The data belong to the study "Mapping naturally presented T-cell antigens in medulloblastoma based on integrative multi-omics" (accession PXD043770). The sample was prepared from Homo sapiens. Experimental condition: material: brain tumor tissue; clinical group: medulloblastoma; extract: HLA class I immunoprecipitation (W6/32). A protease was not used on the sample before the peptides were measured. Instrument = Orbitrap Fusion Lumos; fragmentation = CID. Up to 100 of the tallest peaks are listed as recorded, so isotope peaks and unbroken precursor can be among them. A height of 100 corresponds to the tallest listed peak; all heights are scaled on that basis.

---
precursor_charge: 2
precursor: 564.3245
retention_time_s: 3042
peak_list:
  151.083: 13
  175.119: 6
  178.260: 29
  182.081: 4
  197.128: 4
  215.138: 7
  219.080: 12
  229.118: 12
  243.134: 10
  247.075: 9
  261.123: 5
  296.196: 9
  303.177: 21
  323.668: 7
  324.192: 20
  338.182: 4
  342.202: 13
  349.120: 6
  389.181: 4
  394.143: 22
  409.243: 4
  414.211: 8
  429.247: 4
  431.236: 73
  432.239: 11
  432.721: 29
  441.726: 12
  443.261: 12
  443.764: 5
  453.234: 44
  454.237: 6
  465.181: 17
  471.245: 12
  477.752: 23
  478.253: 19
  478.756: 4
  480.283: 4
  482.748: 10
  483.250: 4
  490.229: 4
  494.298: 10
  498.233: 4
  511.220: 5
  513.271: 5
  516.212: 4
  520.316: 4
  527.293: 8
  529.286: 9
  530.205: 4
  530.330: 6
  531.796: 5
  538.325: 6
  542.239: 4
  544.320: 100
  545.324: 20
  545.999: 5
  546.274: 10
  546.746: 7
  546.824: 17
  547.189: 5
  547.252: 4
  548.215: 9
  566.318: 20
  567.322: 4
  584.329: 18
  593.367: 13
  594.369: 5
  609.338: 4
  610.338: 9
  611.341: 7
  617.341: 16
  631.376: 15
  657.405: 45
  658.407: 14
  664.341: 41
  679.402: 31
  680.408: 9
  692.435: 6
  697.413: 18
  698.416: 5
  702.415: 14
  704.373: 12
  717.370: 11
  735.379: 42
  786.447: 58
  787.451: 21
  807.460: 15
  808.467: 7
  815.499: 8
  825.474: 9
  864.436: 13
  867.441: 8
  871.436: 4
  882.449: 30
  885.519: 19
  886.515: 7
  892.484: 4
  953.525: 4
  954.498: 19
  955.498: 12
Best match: ELVEIIQQR - 99%
PTMs: none
Elemental formula: C49H86N14O16
Calculated monoisotopic mass: 1126.6346 Da
Precursor error: -0.2 ppm
Intensity explained: 51%
Cleavages seen: 7 of 8
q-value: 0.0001
Protein: Probable E3 ubiquitin-protein ligase MID2 (MID2, Q9UJV3)
Protein positions: 288-296
Taxon: Homo sapiens
Observed mass: 1126.634 Da
Fragment annotation: 175.119: y1, 215.138: a2, 229.118: int. VE, 243.134: b2, 303.177: y2, 324.192: b3-H2O, 342.202: b3, 414.211: y3-NH3, 431.236: y3, 432.239: y3 isotope, 443.261: y7^2+, 443.764: y7^2+ isotope, 453.234: b4-H2O, 454.237: b4-H2O isotope, 471.245: b4, 527.293: y4-NH3, 544.320: y4, 545.324: y4 isotope, 566.318: b5-H2O, 567.322: b5-H2O isotope, 584.329: b5, 657.405: y5, 658.407: y5 isotope, 679.402: b6-H2O, 680.408: b6-H2O isotope, 697.413: b6, 698.416: b6 isotope, 786.447: y6, 787.451: y6 isotope, 807.460: b7-H2O, 808.467: b7-H2O isotope, 825.474: b7, 885.519: y7, 886.515: y7 isotope, 953.525: b8
Probable second peptide in the scan: DMFATPQYR [z=2] - 247.075: b2, 338.182: y2, 394.143: b3, 465.181: b4, 664.341: y5, 735.379: y6, 882.449: y7